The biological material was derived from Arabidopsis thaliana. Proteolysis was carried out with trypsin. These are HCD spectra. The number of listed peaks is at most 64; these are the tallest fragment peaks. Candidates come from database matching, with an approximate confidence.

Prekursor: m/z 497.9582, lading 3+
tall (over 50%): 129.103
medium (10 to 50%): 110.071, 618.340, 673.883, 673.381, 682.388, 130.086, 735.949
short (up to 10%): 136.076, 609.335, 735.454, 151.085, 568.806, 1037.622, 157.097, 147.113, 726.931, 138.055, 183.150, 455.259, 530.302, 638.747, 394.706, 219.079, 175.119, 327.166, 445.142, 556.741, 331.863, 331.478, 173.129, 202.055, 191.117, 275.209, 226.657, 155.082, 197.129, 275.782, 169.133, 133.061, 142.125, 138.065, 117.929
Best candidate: KVNTLIRPDGTKK + a sodium ion in place of a proton (+21.982 Da) (site open)
Match confidence: toss-up, 40%
Precursor neutral mass: 1490.853 Da
Marked peaks: y1-H2O 129.103; b12 2+ iso1 673.883; b12 2+ 673.381; y12 2+ 682.388; y1-NH3 130.086; b11 2+ 609.335; y1 147.113; y12 3+ 455.259; b9 2+ 530.302; y2 275.209